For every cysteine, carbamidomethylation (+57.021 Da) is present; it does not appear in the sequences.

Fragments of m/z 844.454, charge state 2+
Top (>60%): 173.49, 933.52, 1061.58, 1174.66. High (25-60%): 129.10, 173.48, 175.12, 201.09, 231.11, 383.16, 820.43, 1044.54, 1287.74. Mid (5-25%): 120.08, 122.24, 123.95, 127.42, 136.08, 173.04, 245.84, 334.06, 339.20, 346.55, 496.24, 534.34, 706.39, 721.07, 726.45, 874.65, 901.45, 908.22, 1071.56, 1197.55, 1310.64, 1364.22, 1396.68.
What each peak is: y1 = 175.12 | y4 = 534.34 | y6 = 706.39 | y7 = 820.43 | y8 = 933.52 | y9 = 1061.58 | y10 = 1174.66 | y11 = 1287.74 | b2 = 201.09 | y9-17 = 1044.54 | b4-18 = 383.16 | b5-18 = 496.24 | F immonium = 120.08
Best hit: EAEALLQLNGDFLVR, 0.99
Backbone bonds with an ion: 9 of 14; Protein: SHC-transforming protein 1 (SHC1, P29353); Precursor neutral mass: 1686.893 Da; Order not shown by the fragments: E1-A2, E3-A4, G10-D11, F12-V14

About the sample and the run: The sample was sourced from Homo sapiens. The study asks how the antiviral kinase PKR changes host glucose metabolism, and proposes that it phosphorylates and inhibits ribose 5-phosphate isomerase A (RPIA). In this proteomics part, split-Venus-tagged RPIA was co-expressed in PKR-suppressed HEK293 cells with either wild-type PKR or kinase-dead PKR (K296R). Complexes were captured by GFP-Trap to map phosphorylated residues. The digesting enzyme was trypsin. Recorded on Orbitrap Fusion.